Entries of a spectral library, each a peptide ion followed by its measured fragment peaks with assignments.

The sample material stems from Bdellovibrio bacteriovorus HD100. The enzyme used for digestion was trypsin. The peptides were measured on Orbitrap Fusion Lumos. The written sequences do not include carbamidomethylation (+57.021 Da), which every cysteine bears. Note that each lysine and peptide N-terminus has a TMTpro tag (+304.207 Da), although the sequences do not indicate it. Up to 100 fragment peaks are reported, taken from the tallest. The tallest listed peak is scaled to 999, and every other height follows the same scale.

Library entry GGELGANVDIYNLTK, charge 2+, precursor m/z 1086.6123
209.490;25
226.817;299
226.833;83
230.170;235
232.177;41
233.179;51
239.876;24
305.214;144 "tag ion"
362.235;177 "b1"
370.510;30
388.288;100
391.199;27 "internal IYN"
392.187;24
392.220;27
395.224;46
395.665;27
419.258;74 "b2"
451.320;651 "y1"
452.246;54
484.835;26
501.781;32
520.305;101 "a3"
547.294;34
548.299;490 "b3"
552.367;581 "y2"
559.292;37
570.287;50
613.551;23
633.391;130 "a4"
661.384;426 "b4"
665.451;364 "y3"
675.432;30
718.406;308 "b5"
745.438;70
761.452;78 "a6"
779.493;395 "y4"
789.442;326 "b6"
810.933;52
875.492;81 "a7"
903.483;439 "b7"
934.504;36
941.542;31
942.558;498 "y5"
960.476;28
961.461;27
974.550;51
1002.551;330 "b8"
1055.642;373 "y6"
1068.607;38
1069.088;43
1077.602;246 "precursor-H2O^2+"
1100.561;50 "b9-NH3"
1116.573;36
1117.578;999 "b9"
1170.667;291 "y7"
1202.665;56 "a10"
1230.664;387 "b10"
1269.734;63 "y8"
1365.737;78 "a11"
1383.787;94 "y9"
1393.717;208 "b11"
1449.750;27
1454.825;67 "y10"
1479.785;40
1507.767;257 "b12"
1511.828;191 "y11"
1620.858;170 "b13"
1624.923;77 "y12"
1721.907;107 "b14"
1868.026;33
1941.032;38
1943.051;71
1994.068;45
1996.054;56
1999.060;98
2011.083;236
2012.059;133
2013.074;235
2017.092;328
Probability correct: 99%

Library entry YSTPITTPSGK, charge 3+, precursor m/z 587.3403
185.092;135 "internal PS"
211.144;35 "internal PI"
226.822;184
230.169;46
233.127;18
233.180;13
242.113;13 "internal PSG"
255.144;25
272.172;12
294.180;196
305.214;77 "tag ion"
310.671;54
319.676;48
337.700;61
346.716;379 "y4^2+"
368.202;95
377.209;36
388.286;36
397.239;49 "y5^2+"
414.279;39
429.753;39
440.282;32 "a1"
442.273;139
451.318;107 "y1"
457.253;33
466.256;30
468.277;157 "b1"
484.273;23
501.768;30
508.340;346 "y2"
531.288;59
537.301;49 "b2-H2O"
555.309;177 "b2"
577.360;37 "y3-H2O"
595.372;591 "y3"
605.355;64
612.327;83
628.361;92 "a3"
638.346;483 "b3-H2O"
656.356;999 "b3"
674.413;73 "y4-H2O"
692.424;768 "y4"
709.382;26
711.379;20
719.386;13
735.400;12 "b4-H2O"
739.393;15
757.453;33
775.461;14 "y5-H2O"
793.471;50 "y5"
799.939;17
803.446;22
828.492;32
838.496;81 "a5"
839.510;14
858.498;35
866.491;228 "b5"
894.516;46 "y6"
923.523;25
939.531;20
949.528;114 "b6-H2O"
956.550;30
967.540;49 "b6"
980.530;11
1006.553;13
1024.559;15
1050.579;26 "b7-H2O"
1057.601;19
1058.594;20
1068.588;26 "b7"
1471.849;12
Probability correct: 99%